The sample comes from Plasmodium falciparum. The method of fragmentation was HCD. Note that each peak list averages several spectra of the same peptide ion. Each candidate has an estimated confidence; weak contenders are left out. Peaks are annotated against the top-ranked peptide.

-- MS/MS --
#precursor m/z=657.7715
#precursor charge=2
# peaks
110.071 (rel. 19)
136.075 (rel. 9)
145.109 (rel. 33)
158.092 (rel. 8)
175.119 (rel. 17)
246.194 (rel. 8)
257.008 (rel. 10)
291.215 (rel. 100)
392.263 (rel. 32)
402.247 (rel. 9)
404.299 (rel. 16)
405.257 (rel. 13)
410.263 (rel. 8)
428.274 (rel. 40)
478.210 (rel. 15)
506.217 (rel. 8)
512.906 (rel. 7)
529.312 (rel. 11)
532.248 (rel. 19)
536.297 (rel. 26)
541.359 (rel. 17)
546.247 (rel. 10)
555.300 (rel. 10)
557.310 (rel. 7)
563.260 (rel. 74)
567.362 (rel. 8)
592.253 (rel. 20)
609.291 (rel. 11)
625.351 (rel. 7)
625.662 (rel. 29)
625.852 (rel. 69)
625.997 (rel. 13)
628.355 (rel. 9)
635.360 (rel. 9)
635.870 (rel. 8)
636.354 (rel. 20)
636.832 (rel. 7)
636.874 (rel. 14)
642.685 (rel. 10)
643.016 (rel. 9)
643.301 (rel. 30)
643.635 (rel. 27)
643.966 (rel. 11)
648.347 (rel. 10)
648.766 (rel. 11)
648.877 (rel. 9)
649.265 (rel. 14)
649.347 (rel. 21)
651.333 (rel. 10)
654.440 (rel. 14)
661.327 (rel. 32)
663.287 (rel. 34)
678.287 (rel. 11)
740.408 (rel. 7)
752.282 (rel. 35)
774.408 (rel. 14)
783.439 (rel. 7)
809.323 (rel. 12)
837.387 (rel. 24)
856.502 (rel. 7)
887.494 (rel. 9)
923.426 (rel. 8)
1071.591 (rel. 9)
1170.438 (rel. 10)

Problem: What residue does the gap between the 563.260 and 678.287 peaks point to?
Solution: The gap amounts to 115.027; the matching residue is aspartate (D) at residue mass 115.027.

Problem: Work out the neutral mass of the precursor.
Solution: 1313.528 Da, the result of (m/z minus 1.00728) times 2.

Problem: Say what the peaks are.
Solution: y1 at 175.119, y4 at 563.260, y5 at 678.287, y6 at 809.323, b3 at 506.217, b5 at 752.282, y1-17 at 158.092, precursor-18(2+) at 648.766, cleaved tag at 145.109, precursor-18(2+) 13C at 649.265

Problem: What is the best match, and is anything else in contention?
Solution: [+144.1021]-SNC[+57.0215]MDC[+57.0215]LDR (confidence 99%)

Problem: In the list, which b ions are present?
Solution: b3 and b5.

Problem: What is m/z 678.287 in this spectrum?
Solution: m/z 678.287 is labelled y5, which refers to the last 5 residues (DCLDR), charge 1+.